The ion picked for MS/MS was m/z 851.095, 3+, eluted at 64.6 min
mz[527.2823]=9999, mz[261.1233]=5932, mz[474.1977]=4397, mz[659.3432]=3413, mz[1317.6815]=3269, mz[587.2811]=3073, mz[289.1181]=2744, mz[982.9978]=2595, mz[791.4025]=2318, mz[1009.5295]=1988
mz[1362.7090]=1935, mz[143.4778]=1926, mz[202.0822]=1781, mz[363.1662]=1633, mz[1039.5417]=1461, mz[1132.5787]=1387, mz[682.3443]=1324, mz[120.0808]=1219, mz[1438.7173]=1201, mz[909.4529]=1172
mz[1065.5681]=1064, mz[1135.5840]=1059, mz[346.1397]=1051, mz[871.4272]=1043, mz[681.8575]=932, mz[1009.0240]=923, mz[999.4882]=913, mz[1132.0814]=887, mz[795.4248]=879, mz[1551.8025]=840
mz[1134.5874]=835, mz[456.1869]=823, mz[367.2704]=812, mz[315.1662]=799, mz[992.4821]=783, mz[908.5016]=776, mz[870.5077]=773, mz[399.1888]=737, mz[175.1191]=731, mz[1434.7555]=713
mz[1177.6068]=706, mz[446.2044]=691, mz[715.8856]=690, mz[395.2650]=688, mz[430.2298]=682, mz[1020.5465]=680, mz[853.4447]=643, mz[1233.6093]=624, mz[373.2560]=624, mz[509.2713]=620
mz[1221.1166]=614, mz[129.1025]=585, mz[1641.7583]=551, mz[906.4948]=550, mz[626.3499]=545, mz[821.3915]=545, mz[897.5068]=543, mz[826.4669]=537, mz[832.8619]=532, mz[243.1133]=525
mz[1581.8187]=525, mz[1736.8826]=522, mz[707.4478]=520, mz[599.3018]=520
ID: [Delta:H(2)C(2)]-DFGQIFNC[Carbamidomethyl]LLPDAHASLVPPEGK
Match probability: 0.80
Also possible: none close
Precursor neutral mass: 2550.263 Da
Fragment assignments: y_4 (430.2298); y_5 (527.2823); y_6 (626.3499); y_8 (826.4669); y_9 (897.5068); y_13 (1317.6815); y_13 2+ (659.3432); y_14 2+ (715.8856); y_18 2+ (982.9978); y_19 2+ (1039.5417); y_21 2+ (1132.0814); b_2 (289.1181); b_3 (346.1397); b_4 (474.1977); b_5 (587.2811); y_1-H2O (129.1025); y_3-H2O (315.1662); y_5-H2O (509.2713); b_4-H2O (456.1869); a_2 (261.1233); a_4 (446.2044); F immonium (120.0808); y_21 2+ 13C (1132.5787)

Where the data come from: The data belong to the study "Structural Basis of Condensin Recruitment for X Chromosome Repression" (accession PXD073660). The material is from Caenorhabditis elegans. Experimental condition: treatment: BS3 cross-linking; dose: 0.5 mM BS3; extract: in-gel trypsin digest of cross-linked bands. Digestion of the proteins employed trypsin. The experiment used Orbitrap Ascend as its mass spectrometer.